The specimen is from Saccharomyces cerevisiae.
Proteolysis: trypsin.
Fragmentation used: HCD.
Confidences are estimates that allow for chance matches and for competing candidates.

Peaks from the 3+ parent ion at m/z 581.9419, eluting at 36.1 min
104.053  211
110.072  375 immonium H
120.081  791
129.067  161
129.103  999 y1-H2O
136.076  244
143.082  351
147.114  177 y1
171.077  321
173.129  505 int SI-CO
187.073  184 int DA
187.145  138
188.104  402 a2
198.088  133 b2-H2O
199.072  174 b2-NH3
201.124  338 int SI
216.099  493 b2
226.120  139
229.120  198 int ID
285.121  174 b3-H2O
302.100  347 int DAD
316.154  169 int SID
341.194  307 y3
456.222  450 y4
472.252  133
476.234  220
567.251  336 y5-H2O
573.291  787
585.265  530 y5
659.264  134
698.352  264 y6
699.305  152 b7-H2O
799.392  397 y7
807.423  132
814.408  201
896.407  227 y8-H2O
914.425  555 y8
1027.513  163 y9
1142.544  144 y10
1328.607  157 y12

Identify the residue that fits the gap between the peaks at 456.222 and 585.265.
The spacing comes out at 129.043. That corresponds to glutamate (E), residue mass 129.043.

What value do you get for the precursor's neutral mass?
1742.804 Da, i.e. (m/z − 1.00728) × 3.

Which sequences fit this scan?
NTSIDADIDTIEN[Deamidated]GHK
Confidence: 99%

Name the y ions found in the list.
y1, y3, y4, y5, y6, y7, y8, y9, y10 and y12.

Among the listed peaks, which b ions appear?
b2.